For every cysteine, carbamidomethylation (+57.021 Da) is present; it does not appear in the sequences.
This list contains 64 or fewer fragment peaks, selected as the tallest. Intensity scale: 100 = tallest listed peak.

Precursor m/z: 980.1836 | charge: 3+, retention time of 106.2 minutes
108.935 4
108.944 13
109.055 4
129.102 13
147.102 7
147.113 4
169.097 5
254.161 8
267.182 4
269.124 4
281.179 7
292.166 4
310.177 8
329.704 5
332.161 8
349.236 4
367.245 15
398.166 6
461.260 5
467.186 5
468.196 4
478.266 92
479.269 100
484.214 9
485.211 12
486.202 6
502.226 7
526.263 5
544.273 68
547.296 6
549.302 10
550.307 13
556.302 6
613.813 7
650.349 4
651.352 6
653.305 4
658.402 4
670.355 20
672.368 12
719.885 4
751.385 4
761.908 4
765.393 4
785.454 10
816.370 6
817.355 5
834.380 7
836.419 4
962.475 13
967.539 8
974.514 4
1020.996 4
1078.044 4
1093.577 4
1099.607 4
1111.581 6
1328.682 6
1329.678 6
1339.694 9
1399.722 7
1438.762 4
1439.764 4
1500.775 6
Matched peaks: 129.102 (y1-H2O), 147.113 (y1), 269.124 (PGN internal), 281.179 (b5++), 292.166 (PPP internal), 329.704 (b6++), 349.236 (b3-H2O), 367.245 (b3), 398.166 (PGNE internal), 526.263 (y5-H2O), 544.273 (y5), 547.296 (b11-H2O++), 550.307 (y10++), 556.302 (b11++), 658.402 (b6), 670.355 (b13++), 672.368 (y6), 719.885 (b14++), 761.908 (b15-NH3++), 785.454 (y7), 967.539 (b9), 974.514 (precursor-NH3+++), 1020.996 (b20++), 1093.577 (b11-H2O), 1099.607 (y10), 1111.581 (b11), 1328.682 (y12), 1329.678 (y12 isotope), 1339.694 (b13), 1399.722 (y13), 1438.762 (b14), 1439.764 (b14 isotope), 1500.775 (y14)
Top hit: IPRPPPPPDGSIDVTADNSNILKPGNEK
Match confidence: secure
Modified residues: none
Chemical formula: C128H208N36O43
Precursor error: +3.2 ppm
Share of listed intensity explained: 43%
Backbone bonds with an ion: 15 of 27
Order taken from the database: I1-R3, P7-D9, G10-S11, I12-D13, D17-N18, S19-N20, P24-E27

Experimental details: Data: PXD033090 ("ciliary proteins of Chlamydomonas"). The sample material stems from Chlamydomonas reinhardtii. Recorded for this sample: strain: 21gr (CC-1690, mt+); genotype: wild type; material: cilia. The sample was digested using trypsin. Tandem mass spectra were obtained on Q Exactive HF by means of HCD fragmentation.